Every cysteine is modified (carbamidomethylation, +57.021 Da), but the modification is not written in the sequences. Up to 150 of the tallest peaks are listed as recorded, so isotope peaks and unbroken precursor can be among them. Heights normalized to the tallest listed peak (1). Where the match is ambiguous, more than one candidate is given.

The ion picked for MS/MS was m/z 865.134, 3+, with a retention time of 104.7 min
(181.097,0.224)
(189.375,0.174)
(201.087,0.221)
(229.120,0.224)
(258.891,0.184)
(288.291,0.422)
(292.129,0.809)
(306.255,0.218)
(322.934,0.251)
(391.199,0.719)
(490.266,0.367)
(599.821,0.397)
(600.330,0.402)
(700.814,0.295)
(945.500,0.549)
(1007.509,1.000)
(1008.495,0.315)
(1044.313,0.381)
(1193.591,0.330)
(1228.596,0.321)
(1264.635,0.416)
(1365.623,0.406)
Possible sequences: {"YQVVVENIVTAIASVAEAAEELFK": 0.90}
Modified residues: none; Theoretical neutral mass: 2592.3687 Da; Intensity explained: 54%; Precursor neutral mass: 2592.380 Da; Residues whose order the peaks leave open: Y1-Q2, V5-I8, V9-I12, S14-V15, A16-K24
Peaks accounted for: 201.09 is AE internal, 229.12 is VE internal, 292.13 is b2, 391.20 is b3, 490.27 is b4, 945.50 is b8, 1007.51 is y9, 1193.59 is y11, 1264.64 is y12

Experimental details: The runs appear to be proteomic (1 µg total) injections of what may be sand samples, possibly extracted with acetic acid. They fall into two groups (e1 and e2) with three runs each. Proteolytic enzyme: trypsin. The experiment used HCD for fragmentation.